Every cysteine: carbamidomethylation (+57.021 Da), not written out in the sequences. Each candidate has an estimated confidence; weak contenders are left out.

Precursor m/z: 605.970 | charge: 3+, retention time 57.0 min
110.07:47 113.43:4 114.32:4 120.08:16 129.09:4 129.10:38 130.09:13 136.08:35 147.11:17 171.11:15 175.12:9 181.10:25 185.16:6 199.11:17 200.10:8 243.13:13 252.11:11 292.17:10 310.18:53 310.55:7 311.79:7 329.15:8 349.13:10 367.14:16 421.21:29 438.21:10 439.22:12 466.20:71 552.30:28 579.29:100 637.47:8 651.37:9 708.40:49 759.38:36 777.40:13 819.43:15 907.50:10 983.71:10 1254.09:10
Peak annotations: 110.07 (H immonium), 129.10 (y1-H2O), 130.09 (y1-NH3), 136.08 (Y immonium), 147.11 (y1), 171.11 (PT-CO internal), 181.10 (PT-H2O internal), 199.11 (PT internal), 243.13 (IE internal), 252.11 (b2), 292.17 (y2-H2O), 310.18 (y2), 329.15 (NDV internal), 349.13 (b3-H2O), 367.14 (b3), 421.21 (y3-H2O), 438.21 (a4), 439.22 (y3), 466.20 (b4), 552.30 (y4), 579.29 (b5), 651.37 (y5), 708.40 (y6), 759.38 (b7-H2O), 777.40 (b7), 819.43 (y7-H2O)
Proposed peptides:
1. HNDVIPTMAQ(deam)GVIEYK (95%)
2. HNDVIPTMAQGVIEYK at M+1 (5%)
PTMs: deamidation on Q10; Bond coverage: 11 of 15; Taxon: Homo sapiens; Stretches of unproven order: H1-N2, P6-T7, M8-Q10

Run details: Sample source (organism): Homo sapiens. Enzymatic digestion was performed using trypsin. Tandem mass spectra were obtained by HCD.